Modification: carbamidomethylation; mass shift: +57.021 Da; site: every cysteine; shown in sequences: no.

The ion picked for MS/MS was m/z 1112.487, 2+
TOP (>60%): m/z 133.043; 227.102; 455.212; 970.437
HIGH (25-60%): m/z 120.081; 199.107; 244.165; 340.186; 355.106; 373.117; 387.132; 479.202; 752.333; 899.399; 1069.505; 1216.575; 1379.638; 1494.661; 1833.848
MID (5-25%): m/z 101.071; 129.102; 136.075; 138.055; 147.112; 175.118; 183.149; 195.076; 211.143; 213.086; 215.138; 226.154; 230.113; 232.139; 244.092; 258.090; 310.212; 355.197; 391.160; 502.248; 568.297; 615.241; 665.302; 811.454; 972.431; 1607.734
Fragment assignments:
- imm. F, 120.081
- imm. C(cam), 133.043
- imm. Y, 136.075
- y1, 175.118
- int PE-CO, 199.107
- b2-H2O, 213.086
- int PE, 227.102
- y2, 232.139
- int CP, 258.090
- int PEL, 340.186
- b3-H2O, 373.117
- int CPE, 387.132
- int PELD, 455.212
- y4, 479.202
- y6, 665.302
- y7, 752.333
- y8, 899.399
- y9, 970.437
- y10, 1069.505
- y11, 1216.575
- y12, 1379.638
- y13, 1494.661
- y14, 1607.734
- y16, 1833.848
Potential peptides: {"ETCPELDYFVAFSSVSCGR": "high, 99%"}
Modifications: only the fixed ones | Chemical formula: C96H142N24O33S2 | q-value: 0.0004 | From protein: Fatty acid synthase (FASN, F7DDN1) | Neutral mass: 2222.959 Da | Order not fixed by the main ion series: E1-C3, P4-E5, S14-V15, S16-C17

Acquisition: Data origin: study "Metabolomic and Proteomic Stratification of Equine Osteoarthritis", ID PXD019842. organism=Equus caballus. Sample conditions: material: synovial fluid; extract: ProteoMiner depleted. Enzyme used for proteolysis: trypsin. Acquired on Q Exactive.